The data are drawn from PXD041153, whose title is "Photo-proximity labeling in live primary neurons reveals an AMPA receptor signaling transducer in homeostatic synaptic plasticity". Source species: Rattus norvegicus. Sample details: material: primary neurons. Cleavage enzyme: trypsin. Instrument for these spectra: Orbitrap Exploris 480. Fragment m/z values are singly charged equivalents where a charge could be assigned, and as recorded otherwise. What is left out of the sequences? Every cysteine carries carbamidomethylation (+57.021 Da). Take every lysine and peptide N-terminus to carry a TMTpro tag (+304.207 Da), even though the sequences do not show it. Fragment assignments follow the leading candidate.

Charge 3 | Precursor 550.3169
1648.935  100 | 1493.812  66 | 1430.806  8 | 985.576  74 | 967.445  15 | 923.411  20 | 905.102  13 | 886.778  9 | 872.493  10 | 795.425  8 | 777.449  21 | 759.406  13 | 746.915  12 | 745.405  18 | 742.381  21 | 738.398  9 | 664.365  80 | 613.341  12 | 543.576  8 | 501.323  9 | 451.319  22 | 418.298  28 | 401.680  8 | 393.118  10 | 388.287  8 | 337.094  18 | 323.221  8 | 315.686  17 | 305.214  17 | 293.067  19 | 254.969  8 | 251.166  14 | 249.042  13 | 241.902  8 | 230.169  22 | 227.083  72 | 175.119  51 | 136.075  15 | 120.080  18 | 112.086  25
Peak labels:
mz,ion
112.086,imm R-NH3
175.119,y1
251.166,y4++
305.214,tag ion
315.686,y5++
418.298,b1
501.323,y4
613.341,y5-NH3
664.365,b3
742.381,y6-NH3
759.406,y6
777.449,b4
872.493,y7
985.576,y8
1648.935,precursor
Call: LMDLLEEGLRR (high)
Elemental formula: C65[13C]7H126N18[15N]2O21S
Monoisotopic mass: 1647.9303 Da
Mass error: -0.8 ppm
Matched intensity: 53%
Backbone bonds with an ion: 7 of 10
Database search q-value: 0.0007
Source protein: Arginine--tRNA ligase, cytoplasmic (Rars1, P40329)
Protein positions: 462-472
Neutral mass: 1647.929 Da
Order taken from the database: M2-D3, G8-R10